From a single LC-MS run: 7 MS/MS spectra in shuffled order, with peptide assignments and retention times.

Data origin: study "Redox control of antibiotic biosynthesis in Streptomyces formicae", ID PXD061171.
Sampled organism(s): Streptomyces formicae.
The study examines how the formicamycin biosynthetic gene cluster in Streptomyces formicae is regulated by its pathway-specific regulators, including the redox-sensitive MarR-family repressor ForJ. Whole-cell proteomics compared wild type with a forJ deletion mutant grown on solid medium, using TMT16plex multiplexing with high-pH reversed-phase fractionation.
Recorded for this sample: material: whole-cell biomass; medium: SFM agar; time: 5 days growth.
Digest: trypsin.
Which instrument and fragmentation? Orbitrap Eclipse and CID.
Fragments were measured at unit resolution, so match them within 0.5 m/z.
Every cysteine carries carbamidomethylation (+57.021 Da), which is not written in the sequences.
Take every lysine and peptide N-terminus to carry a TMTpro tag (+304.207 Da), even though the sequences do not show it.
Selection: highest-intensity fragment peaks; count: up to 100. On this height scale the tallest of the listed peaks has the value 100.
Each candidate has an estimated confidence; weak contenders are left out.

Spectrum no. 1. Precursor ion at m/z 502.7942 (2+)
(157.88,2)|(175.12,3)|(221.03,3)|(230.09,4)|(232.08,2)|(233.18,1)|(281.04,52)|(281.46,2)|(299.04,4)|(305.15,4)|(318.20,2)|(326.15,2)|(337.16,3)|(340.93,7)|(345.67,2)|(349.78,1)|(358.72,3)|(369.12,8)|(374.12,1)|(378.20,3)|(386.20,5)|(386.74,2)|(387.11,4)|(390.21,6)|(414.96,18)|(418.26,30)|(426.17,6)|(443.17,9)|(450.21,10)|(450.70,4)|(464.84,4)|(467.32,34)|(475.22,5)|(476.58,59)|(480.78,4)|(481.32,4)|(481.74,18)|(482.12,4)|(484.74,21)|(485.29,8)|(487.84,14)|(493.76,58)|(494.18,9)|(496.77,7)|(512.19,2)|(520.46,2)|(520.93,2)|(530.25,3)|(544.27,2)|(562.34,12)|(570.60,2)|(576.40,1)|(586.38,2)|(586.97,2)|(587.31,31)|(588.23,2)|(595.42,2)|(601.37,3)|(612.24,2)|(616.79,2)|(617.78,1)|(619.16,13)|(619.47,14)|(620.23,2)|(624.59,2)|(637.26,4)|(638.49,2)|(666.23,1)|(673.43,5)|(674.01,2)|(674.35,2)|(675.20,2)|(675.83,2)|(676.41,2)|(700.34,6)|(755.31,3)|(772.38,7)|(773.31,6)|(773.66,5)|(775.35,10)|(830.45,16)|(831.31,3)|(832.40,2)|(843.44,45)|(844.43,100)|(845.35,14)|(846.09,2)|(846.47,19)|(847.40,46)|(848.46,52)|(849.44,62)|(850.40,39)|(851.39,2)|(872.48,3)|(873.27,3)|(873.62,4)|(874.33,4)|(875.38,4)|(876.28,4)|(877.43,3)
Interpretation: LGSGPGGR, 99%
Fragment matches: 175.12 is y(1) | 232.08 is y(2) | 386.20 is y(4) | 443.17 is y(5) | 530.25 is y(6) | 587.31 is y(7) | 418.26 is b(1) | 475.22 is b(2) | 562.34 is b(3) | 619.47 is b(4) | 830.45 is b(7) | 426.17 is y(5)-NH3 | 601.37 is b(4)-H2O | 390.21 is a(1) | 493.76 is p-H2O²⁺ | 588.23 is y(7) 13C | 831.31 is b(7) 13C
Eluted at 40.0 min

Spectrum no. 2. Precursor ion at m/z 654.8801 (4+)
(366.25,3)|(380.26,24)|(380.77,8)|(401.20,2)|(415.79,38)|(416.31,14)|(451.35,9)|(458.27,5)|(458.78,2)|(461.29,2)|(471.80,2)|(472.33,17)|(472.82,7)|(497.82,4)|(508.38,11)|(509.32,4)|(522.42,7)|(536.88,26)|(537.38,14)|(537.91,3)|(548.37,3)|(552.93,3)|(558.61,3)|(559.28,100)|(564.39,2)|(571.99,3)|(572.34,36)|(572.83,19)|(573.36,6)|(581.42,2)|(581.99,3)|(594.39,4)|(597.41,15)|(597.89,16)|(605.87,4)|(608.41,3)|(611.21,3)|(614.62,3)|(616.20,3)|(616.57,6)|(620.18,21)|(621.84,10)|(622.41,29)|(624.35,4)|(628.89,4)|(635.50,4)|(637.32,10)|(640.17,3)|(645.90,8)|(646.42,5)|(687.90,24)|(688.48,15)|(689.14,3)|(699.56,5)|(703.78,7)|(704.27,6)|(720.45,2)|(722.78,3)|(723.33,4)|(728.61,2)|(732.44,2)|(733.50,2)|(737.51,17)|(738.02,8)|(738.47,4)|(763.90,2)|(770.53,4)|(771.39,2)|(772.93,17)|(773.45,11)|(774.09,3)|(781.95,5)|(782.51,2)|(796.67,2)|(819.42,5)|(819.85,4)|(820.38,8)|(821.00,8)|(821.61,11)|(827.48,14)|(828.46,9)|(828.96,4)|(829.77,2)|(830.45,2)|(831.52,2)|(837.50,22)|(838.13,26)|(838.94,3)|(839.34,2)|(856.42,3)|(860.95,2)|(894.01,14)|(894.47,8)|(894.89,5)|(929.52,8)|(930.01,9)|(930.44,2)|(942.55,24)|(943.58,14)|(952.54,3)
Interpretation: FGLHAIEAVKDGDFGK, 99%
Fragment matches: 451.35 is y(1) | 508.38 is y(2) | 770.53 is y(4) | 827.48 is y(5) | 942.55 is y(6) | 687.90 is y(7)²⁺ | 737.51 is y(8)²⁺ | 772.93 is y(9)²⁺ | 837.50 is y(10)²⁺ | 894.01 is y(11)²⁺ | 930.01 is y(12)²⁺ | 622.41 is b(3) | 380.26 is b(4)²⁺ | 830.45 is b(5) | 415.79 is b(5)²⁺ | 536.88 is b(7)²⁺ | 572.34 is b(8)²⁺ | 621.84 is b(9)²⁺ | 594.39 is a(3) | 771.39 is y(4) 13C | 828.46 is y(5) 13C
Eluted at 78.2 min

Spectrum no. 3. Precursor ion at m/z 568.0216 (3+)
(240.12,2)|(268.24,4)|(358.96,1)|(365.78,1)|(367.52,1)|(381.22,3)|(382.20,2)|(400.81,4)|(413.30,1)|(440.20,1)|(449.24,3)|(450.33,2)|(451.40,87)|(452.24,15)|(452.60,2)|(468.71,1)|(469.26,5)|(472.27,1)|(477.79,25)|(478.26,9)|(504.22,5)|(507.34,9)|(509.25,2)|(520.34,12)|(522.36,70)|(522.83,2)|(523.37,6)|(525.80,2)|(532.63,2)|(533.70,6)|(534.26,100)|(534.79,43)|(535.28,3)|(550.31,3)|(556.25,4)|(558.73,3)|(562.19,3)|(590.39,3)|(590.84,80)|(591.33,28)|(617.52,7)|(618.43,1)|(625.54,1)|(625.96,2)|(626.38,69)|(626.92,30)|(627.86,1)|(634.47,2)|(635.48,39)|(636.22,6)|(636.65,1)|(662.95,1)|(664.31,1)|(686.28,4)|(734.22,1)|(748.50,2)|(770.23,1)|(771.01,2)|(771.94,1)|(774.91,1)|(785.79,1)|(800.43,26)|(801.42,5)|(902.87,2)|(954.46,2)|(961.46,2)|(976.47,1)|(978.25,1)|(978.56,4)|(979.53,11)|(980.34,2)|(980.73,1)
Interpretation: APNVNPGILAK, 99%
Fragment matches: 451.40 is y(1) | 522.36 is y(2) | 635.48 is y(3) | 686.28 is b(4) | 800.43 is b(5) | 400.81 is b(5)²⁺ | 449.24 is b(6)²⁺ | 954.46 is b(7) | 477.79 is b(7)²⁺ | 534.26 is b(8)²⁺ | 590.84 is b(9)²⁺ | 626.38 is b(10)²⁺ | 562.19 is p-H2O³⁺ | 452.24 is y(1) 13C | 801.42 is b(5) 13C
Eluted at 70.4 min

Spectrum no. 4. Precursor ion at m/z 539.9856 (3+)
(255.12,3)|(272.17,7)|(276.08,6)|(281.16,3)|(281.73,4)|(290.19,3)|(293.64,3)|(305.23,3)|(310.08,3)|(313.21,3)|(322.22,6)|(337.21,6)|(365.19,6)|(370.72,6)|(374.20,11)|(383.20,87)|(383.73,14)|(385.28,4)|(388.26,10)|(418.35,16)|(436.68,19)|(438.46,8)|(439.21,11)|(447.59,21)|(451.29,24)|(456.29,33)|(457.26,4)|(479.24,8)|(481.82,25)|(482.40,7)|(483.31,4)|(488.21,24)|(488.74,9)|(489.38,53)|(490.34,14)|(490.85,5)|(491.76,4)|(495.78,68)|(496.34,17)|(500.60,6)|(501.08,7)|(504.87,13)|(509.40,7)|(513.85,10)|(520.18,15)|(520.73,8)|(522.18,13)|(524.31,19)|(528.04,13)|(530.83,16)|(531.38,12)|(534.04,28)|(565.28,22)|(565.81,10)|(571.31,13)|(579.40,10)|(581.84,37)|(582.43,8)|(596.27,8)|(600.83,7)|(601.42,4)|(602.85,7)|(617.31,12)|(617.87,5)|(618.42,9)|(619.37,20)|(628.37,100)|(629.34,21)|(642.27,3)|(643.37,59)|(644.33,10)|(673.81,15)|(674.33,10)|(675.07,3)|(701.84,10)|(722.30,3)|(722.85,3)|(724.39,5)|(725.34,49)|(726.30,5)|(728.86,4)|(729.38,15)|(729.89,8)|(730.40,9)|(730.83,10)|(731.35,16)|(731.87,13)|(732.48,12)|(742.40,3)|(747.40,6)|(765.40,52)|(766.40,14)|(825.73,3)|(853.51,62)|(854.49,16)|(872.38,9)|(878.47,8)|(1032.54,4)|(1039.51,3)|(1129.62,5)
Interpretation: LAPGPLHGDALPR, 99%
Fragment matches: 272.17 is y(2) | 385.28 is y(3) | 456.29 is y(4) | 571.31 is y(5) | 628.37 is y(6) | 765.40 is y(7) | 383.20 is y(7)²⁺ | 878.47 is y(8) | 488.21 is y(9)²⁺ | 1032.54 is y(10) | 1129.62 is y(11) | 565.28 is y(11)²⁺ | 600.83 is y(12)²⁺ | 489.38 is b(2) | 643.37 is b(4) | 853.51 is b(6) | 495.78 is b(7)²⁺ | 524.31 is b(8)²⁺ | 581.84 is b(9)²⁺ | 617.31 is b(10)²⁺ | 673.81 is b(11)²⁺ | 255.12 is y(2)-NH3 | 747.40 is y(7)-H2O | 418.35 is b(1) or b(6)-H2O²⁺ | 534.04 is p-H2O³⁺ | 457.26 is y(4) 13C | 490.34 is b(2) 13C | 629.34 is y(6) 13C | 644.33 is b(4) 13C | 766.40 is y(7) 13C | 854.49 is b(6) 13C
Eluted at 62.1 min

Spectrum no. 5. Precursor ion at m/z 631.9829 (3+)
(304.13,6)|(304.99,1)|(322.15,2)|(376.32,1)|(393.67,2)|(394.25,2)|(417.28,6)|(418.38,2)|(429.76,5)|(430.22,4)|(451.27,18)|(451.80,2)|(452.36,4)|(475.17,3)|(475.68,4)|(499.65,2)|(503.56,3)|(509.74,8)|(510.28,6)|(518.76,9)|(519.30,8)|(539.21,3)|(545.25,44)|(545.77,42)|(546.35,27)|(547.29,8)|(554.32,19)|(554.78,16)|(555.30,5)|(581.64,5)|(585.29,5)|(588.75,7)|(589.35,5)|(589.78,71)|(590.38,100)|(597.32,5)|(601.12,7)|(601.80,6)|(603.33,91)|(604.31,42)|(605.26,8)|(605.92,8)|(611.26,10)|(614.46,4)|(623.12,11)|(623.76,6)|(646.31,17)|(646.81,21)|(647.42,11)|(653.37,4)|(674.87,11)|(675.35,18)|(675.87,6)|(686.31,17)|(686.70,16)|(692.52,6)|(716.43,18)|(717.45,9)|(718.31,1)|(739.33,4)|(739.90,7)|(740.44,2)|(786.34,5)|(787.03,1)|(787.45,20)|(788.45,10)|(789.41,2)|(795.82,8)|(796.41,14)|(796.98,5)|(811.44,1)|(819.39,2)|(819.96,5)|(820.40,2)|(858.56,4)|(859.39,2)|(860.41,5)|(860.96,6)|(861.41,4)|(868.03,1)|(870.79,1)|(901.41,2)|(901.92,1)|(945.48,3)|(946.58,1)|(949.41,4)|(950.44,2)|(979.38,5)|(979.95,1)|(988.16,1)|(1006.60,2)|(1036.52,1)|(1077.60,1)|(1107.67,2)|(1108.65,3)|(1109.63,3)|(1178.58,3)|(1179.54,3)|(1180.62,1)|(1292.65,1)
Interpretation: ASYCYSAALGEIER, 99%
Fragment matches: 304.13 is y(2) | 417.28 is y(3) | 603.33 is y(5) | 716.43 is y(6) | 787.45 is y(7) | 858.56 is y(8) | 429.76 is y(8)²⁺ | 945.48 is y(9) | 1108.65 is y(10) | 786.34 is b(4) | 949.41 is b(5) | 518.76 is b(6)²⁺ | 554.32 is b(7)²⁺ | 1178.58 is b(8) | 589.78 is b(8)²⁺ | 646.81 is b(9)²⁺ | 674.87 is b(10)²⁺ | 795.82 is b(12)²⁺ | 585.29 is y(5)-H2O | 545.25 is b(7)-H2O²⁺ | 418.38 is y(3) 13C | 604.31 is y(5) 13C | 717.45 is y(6) 13C | 788.45 is y(7) 13C | 859.39 is y(8) 13C | 946.58 is y(9) 13C | 950.44 is b(5) 13C | 1109.63 is y(10) 13C
Eluted at 72.0 min

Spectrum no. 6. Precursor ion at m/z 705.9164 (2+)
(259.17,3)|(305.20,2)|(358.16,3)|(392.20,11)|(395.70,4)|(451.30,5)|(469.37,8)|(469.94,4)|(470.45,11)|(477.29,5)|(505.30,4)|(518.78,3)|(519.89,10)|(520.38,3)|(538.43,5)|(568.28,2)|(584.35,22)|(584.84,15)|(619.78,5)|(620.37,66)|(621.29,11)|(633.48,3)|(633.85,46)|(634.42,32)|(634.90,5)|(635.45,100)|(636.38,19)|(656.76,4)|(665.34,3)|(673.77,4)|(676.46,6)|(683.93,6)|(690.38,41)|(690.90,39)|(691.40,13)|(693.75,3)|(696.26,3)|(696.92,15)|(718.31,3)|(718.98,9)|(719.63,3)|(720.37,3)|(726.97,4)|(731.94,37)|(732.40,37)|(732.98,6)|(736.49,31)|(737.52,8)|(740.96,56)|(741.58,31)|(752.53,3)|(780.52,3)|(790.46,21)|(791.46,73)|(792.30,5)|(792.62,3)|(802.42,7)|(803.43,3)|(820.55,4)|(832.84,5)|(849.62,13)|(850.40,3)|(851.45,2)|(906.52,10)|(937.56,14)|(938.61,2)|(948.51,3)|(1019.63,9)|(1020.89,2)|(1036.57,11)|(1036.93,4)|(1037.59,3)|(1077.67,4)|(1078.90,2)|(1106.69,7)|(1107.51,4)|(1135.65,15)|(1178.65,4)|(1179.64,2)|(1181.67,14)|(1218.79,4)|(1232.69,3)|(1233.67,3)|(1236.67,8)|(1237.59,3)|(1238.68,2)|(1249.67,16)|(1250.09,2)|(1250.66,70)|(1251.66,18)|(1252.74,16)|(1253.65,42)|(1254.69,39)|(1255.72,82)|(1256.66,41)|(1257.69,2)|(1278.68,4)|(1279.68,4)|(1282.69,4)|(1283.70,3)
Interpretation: SIDAVFVVTR, 99%
Fragment matches: 720.37 is y(6) | 791.46 is y(7) | 906.52 is y(8) | 1019.63 is y(9) | 392.20 is b(1) | 505.30 is b(2) | 620.37 is b(3) | 691.40 is b(4) | 790.46 is b(5) | 937.56 is b(6) | 1036.57 is b(7) | 1135.65 is b(8) | 1236.67 is b(9) | 259.17 is y(2)-NH3 | 358.16 is y(3)-NH3 | 477.29 is a(2) | 696.92 is p-H2O²⁺ | 792.30 is y(7) 13C | 938.61 is b(6) 13C | 1237.59 is b(9) 13C
Eluted at 80.2 min

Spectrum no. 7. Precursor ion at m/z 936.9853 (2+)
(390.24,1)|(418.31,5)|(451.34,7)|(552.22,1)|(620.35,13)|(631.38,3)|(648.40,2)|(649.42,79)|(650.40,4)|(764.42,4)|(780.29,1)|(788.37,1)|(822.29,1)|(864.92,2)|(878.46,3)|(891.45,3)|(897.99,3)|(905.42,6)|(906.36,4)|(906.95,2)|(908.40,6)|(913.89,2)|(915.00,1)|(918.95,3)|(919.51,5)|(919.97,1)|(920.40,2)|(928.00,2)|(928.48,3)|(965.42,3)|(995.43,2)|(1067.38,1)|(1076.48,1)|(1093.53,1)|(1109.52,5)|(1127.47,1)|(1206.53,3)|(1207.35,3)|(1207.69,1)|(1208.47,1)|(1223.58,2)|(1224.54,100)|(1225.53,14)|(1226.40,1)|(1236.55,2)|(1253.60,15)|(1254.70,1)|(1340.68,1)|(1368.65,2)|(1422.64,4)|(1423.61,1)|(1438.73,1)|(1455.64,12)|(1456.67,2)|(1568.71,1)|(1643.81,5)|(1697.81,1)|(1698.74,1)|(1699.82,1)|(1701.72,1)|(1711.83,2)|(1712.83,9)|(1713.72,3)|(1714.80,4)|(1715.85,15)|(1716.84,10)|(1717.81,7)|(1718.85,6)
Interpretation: LSDCQSNDPTK, 99%
Fragment matches: 451.34 is y(1) | 649.42 is y(3) | 764.42 is y(4) | 878.46 is y(5) | 965.42 is y(6) | 1253.60 is y(8) | 1455.64 is y(10) | 418.31 is b(1) | 620.35 is b(3) | 908.40 is b(5) | 995.43 is b(6) | 1109.52 is b(7) | 1224.54 is b(8) | 1422.64 is b(10) | 631.38 is y(3)-H2O | 891.45 is b(5)-NH3 | 1206.53 is b(8)-H2O | 650.40 is y(3) 13C | 1225.53 is b(8) 13C | 1254.70 is y(8) 13C | 1423.61 is b(10) 13C | 1456.67 is y(10) 13C
Eluted at 48.9 min